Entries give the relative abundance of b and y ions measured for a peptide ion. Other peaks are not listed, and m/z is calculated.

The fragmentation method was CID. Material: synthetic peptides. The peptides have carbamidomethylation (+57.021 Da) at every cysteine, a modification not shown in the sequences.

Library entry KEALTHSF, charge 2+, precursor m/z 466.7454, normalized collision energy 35
166.086	10 [y1]
246.116	1 [y4(2+)]
253.118	36 [y2]
258.145	6 [b2]
302.658	1 [y5(2+)]
329.182	3 [b3]
338.177	1 [y6(2+)]
340.690	31 [b6(2+)]
384.206	100 [b7(2+)]
390.177	12 [y3]
402.698	1 [y7(2+)]
442.266	9 [b4]
491.225	14 [y4]
543.314	8 [b5]
604.309	7 [y5]
675.346	37 [y6]
680.373	45 [b6]
767.405	5 [b7]
804.389	55 [y7]

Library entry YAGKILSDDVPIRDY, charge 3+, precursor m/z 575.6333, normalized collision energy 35
182.081	1 [y1]
227.108	1 [y3(2+)]
235.108	3 [b2]
292.129	1 [b3]
297.108	1 [y2]
323.700	1 [b6(2+)]
332.177	77 [y5(2+)]
367.216	1 [b7(2+)]
381.711	3 [y6(2+)]
420.224	2 [b4]
424.729	1 [b8(2+)]
439.224	1 [y7(2+)]
453.209	5 [y3]
482.243	19 [b9(2+)]
496.738	1 [y8(2+)]
531.777	36 [b10(2+)]
533.308	3 [b5]
540.254	1 [y9(2+)]
566.293	6 [y4]
580.303	1 [b11(2+)]
596.796	1 [y10(2+)]
636.845	1 [b12(2+)]
646.392	3 [b6]
653.338	1 [y11(2+)]
663.346	100 [y5]
714.896	3 [b13(2+)]
717.385	1 [y12(2+)]
733.424	1 [b7]
745.896	25 [y13(2+)]
762.414	2 [y6]
772.409	6 [b14(2+)]
781.415	4 [y14(2+)]
848.451	2 [b8]
877.441	2 [y7]
963.478	20 [b9]
992.468	1 [y8]
1062.547	23 [b10]
1079.500	1 [y9]
1192.584	1 [y10]

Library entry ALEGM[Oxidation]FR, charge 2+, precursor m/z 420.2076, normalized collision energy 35
175.119	2 [y1]
185.128	33 [b2]
314.171	7 [b3]
322.187	4 [y2]
328.147	8 [y5(2+)]
371.193	1 [b4]
384.689	10 [y6(2+)]
469.223	1 [y3]
518.228	2 [b5]
526.244	35 [y4]
655.287	100 [y5]
665.296	1 [b6]
768.371	1 [y6]

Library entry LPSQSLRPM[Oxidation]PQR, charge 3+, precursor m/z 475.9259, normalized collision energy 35
152.092	1 [y2(2+)]
175.119	1 [y1]
211.144	10 [b2]
274.136	1 [y4(2+)]
298.176	1 [b3]
303.178	1 [y2]
322.663	1 [y5(2+)]
391.730	3 [b7(2+)]
400.230	36 [y3]
426.235	3 [b4]
457.255	10 [y7(2+)]
500.771	27 [y8(2+)]
513.267	2 [b5]
547.266	1 [y4]
562.300	1 [b10(2+)]
564.801	16 [y9(2+)]
608.317	100 [y10(2+)]
626.329	2 [b11(2+)]
626.351	2 [b6]
644.318	3 [y5]
656.843	61 [y11(2+)]
782.452	1 [b7]
800.420	1 [y6]
879.505	1 [b8]

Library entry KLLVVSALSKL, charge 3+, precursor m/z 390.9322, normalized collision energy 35
132.102	4 [y1]
230.660	7 [y4(2+)]
242.186	1 [b2]
260.197	4 [y2]
266.179	9 [y5(2+)]
277.207	7 [b5(2+)]
309.695	31 [y6(2+)]
320.723	13 [b6(2+)]
347.229	100 [y3]
355.270	6 [b3]
356.242	17 [b7(2+)]
359.229	6 [y7(2+)]
408.763	3 [y8(2+)]
412.784	19 [b8(2+)]
454.339	13 [b4]
456.300	7 [b9(2+)]
460.313	30 [y4]
465.305	1 [y9(2+)]
520.347	33 [b10(2+)]
521.847	1 [y10(2+)]
531.350	8 [y5]
553.407	24 [b5]
618.382	12 [y6]
640.439	6 [b6]
711.476	10 [b7]
824.560	1 [b8]
911.592	1 [b9]

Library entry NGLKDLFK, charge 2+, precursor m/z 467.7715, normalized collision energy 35
147.113	17 [y1]
172.072	10 [b2]
207.129	1 [b4(2+)]
285.156	28 [b3]
294.181	17 [y2]
321.184	1 [b6(2+)]
325.697	1 [y5(2+)]
382.239	11 [y6(2+)]
407.265	100 [y3]
410.750	86 [y7(2+)]
413.251	4 [b4]
522.292	36 [y4]
528.278	83 [b5]
641.362	19 [b6]
650.387	60 [y5]
763.471	12 [y6]
788.430	49 [b7]
820.493	9 [y7]

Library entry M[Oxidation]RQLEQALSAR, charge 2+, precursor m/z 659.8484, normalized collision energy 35
246.156	7 [y2]
259.158	1 [y5(2+)]
304.144	7 [b2]
323.188	1 [y6(2+)]
333.188	21 [y3]
387.709	1 [y7(2+)]
401.697	4 [b6(2+)]
432.202	4 [b3]
437.216	6 [b7(2+)]
444.251	1 [y8(2+)]
446.272	14 [y4]
493.758	2 [b8(2+)]
508.280	2 [y9(2+)]
517.309	19 [y5]
537.274	4 [b9(2+)]
545.286	7 [b4]
572.793	2 [b10(2+)]
586.331	11 [y10(2+)]
645.368	100 [y6]
674.329	42 [b5]
774.410	26 [y7]
802.388	9 [b6]
873.425	15 [b7]
887.495	33 [y8]
986.509	25 [b8]
1015.553	58 [y9]
1073.541	9 [b9]
1144.578	25 [b10]
1171.654	1 [y10]